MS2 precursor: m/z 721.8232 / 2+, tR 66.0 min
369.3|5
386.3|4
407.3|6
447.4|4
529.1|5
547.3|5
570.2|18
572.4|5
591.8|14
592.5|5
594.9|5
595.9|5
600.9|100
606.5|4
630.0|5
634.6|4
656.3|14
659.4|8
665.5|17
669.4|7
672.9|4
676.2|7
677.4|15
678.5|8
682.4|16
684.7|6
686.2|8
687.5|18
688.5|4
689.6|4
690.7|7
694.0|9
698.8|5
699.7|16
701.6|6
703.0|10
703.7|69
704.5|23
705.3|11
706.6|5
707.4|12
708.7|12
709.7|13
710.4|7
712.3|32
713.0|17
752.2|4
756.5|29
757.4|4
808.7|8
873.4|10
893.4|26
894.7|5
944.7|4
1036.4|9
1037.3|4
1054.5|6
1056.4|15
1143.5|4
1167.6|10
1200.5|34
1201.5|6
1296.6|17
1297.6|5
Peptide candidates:
* LEGSYHWYMEK (firm)
PTMs: none; Formula: C67H91N15O19S; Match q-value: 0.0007; Observed mass: 1441.632 Da; Order not shown by the fragments: none
Peak assignments: {"369.3": "b4-H2O", "407.3": "y3", "447.4": "y6 2+", "570.2": "y4", "572.4": "y8 2+", "591.8": "y9-H2O 2+", "600.9": "y9 2+", "659.4": "a6", "665.5": "y10 2+", "669.4": "b6-H2O", "687.5": "b6", "688.5": "b6 isotope", "713.0": "p-H2O 2+", "756.5": "y5", "757.4": "y5 isotope", "873.4": "b7", "893.4": "y6", "1036.4": "b8", "1037.3": "b8 isotope", "1056.4": "y7", "1143.5": "y8", "1167.6": "b9", "1200.5": "y9", "1201.5": "y9 isotope", "1296.6": "b10", "1297.6": "b10 isotope"}

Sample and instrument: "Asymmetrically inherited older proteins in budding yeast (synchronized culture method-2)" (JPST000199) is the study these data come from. Organism(s): Saccharomyces cerevisiae. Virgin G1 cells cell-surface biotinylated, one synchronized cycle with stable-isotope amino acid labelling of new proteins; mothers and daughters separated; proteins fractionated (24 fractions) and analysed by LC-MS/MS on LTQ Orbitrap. For digestion, trypsin was used. The experiment used LTQ Orbitrap as its mass spectrometer. Fragment masses are of low resolution, good to about 0.5 m/z.